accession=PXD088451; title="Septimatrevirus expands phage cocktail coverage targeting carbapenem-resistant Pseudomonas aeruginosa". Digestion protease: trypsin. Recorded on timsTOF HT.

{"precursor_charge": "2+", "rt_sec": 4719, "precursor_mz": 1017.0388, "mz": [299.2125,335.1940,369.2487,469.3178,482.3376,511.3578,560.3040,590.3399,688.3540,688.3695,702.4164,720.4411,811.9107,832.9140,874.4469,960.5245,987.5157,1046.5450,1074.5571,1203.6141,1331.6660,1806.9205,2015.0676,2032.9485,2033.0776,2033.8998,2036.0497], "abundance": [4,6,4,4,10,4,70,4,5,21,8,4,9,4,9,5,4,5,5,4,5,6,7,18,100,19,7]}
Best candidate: LLAAIGYQESLWQPGATSK [firm]
Formula: C93H145N23O28
Calculated monoisotopic mass: 2032.0629 Da
Explained intensity: 74%
Bond coverage: 11 of 18
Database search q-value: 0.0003
Observed mass: 2032.063 Da
Stretches of unproven order: G6-Y7, P14-A16, T17-K19
Fragment ions:
y3 335.1940
b4 369.2487
b5 482.3376
y6 560.3040
y7 688.3695
b7 702.4164
y15 2+ 832.9140
y8 874.4469
y9 987.5157
b10 1046.5450
y10 1074.5571
y11 1203.6141
y12 1331.6660
y17 1806.9205
precursor 2033.0776